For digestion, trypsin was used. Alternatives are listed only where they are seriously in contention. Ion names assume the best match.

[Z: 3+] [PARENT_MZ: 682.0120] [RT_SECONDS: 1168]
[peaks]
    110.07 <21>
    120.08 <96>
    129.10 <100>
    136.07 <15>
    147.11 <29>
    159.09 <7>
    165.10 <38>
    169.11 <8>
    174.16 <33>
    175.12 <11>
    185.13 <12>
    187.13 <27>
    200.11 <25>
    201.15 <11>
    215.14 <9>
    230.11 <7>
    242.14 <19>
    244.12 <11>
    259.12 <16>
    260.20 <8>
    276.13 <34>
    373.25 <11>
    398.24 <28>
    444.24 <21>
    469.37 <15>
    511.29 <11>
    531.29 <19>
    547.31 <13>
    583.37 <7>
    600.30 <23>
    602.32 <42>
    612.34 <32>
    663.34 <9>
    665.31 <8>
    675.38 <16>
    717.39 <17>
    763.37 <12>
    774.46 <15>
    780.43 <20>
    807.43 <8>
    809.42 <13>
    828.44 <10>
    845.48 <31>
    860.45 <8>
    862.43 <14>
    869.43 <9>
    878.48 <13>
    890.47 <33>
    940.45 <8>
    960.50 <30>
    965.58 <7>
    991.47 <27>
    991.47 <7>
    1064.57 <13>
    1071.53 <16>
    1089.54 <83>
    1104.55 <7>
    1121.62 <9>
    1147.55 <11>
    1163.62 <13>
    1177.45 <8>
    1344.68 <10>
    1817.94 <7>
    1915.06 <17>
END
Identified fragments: {"129.10": "y1-H2O", "136.07": "Imm-Y", "444.24": "y4", "612.34": "y6", "763.37": "b6", "862.43": "b7", "869.43": "y9", "940.45": "b18-H2O^2", "991.47": "b8", "1104.55": "b9"}
What it could be: {"KYVDEQVELADAAPAPEAK": "good"}
PTMs: none
Elemental formula: C90H142N22O32
Theoretical neutral mass: 2043.0161 Da
Precursor mass error: -0.9 ppm
Matched intensity: 19%
Backbone bonds with an ion: 7 of 18
Neutral mass: 2043.014 Da